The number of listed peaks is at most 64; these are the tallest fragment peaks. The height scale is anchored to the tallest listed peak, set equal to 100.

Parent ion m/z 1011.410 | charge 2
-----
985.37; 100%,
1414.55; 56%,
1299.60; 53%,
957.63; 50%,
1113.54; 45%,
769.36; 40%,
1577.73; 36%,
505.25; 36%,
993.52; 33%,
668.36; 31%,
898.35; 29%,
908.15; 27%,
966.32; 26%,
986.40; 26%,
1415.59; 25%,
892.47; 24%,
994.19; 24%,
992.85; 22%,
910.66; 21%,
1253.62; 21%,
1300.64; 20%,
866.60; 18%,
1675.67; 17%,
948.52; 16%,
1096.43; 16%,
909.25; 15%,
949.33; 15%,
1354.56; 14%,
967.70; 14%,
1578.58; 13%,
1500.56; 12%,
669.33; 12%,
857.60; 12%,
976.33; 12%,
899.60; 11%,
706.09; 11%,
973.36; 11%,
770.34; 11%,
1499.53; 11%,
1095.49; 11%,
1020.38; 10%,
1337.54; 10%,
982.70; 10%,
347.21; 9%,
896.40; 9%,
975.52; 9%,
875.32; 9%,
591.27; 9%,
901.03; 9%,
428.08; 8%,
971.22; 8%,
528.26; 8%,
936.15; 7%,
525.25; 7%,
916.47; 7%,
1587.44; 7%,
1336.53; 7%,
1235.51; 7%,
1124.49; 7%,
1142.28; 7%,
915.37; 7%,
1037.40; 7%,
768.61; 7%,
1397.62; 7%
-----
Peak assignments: 347.21 = y3 +GDR; 505.25 = y5 +SA; 668.36 = y6 +Y; 769.36 = y7 +T; 898.35 = y8 +E; 985.37 = y9 +S; 1113.54 = y10 +Q; 1299.60 = y11 +W; 1414.55 = y12 +D; 1577.73 = y13 +Y; 910.66 = y16(2+) +NGA; 1037.40 = b9; 1124.49 = b10 +S; 1253.62 = b11 +E; 1354.56 = b12 +T; 1675.67 = b15 +YSA; 1095.49 = y10-18; 1397.62 = y12-17; 428.08 = b5-17; 591.27 = b6-17; 892.47 = b8-17; 1020.38 = b9-17; 1235.51 = b11-18; 1336.53 = b12-18; 1337.54 = b12-17; 1499.53 = b13-18; 1500.56 = b13-17; 1096.43 = y10-17 or a10; 669.33 = y6+i; 770.34 = y7+i; 986.40 = y9+i; 1300.64 = y11+i; 1415.59 = y12+i; 1578.58 = y13+i
Peptide call: SDNGAYDWQSETYSAGDR [0.99]
Modified residues: none
Matched intensity: 64%

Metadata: The material is from Haloferax volcanii. Protein digestion was performed with trypsin. How were the spectra acquired? On LTQ Orbitrap Velos, using CID. MS2 resolution: low (0.5 m/z tolerance).